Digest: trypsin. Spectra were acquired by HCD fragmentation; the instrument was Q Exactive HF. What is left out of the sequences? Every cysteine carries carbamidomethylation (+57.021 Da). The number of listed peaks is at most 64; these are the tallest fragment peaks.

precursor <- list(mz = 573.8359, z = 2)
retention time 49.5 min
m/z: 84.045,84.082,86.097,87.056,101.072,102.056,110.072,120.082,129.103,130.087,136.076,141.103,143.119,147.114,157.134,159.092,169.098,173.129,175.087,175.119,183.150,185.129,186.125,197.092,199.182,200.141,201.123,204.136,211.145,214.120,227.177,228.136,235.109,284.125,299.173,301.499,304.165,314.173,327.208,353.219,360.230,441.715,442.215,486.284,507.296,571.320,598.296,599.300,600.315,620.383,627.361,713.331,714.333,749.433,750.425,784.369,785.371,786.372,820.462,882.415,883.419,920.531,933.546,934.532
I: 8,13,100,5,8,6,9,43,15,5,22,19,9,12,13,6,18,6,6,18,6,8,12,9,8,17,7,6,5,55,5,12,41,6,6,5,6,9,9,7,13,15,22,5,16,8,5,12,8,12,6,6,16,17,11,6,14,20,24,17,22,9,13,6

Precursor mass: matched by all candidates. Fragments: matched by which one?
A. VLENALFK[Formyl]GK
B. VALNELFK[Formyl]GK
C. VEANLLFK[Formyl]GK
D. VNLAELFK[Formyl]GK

VNLAELFK[Formyl]GK, option D. Matching the b and y ions to the spectrum gives 5 for A, 6 for B, 5 for C and 10 for D.

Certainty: 90%
Ions assigned: 84.05 -> immonium E-H2O, 84.08 -> immonium K-NH3, 86.10 -> immonium L/I, 87.06 -> immonium N, 102.06 -> immonium E, 120.08 -> immonium F, 129.10 -> y1-H2O, 130.09 -> y1-NH3, 147.11 -> y1, 186.13 -> a2, 197.09 -> b2-NH3, 204.14 -> y2, 214.12 -> b2, 299.17 -> NLA internal, 314.17 -> LAE internal, 327.21 -> b3, 360.23 -> y3, 507.30 -> y4, 620.38 -> y5, 749.43 -> y6, 820.46 -> y7, 933.55 -> y8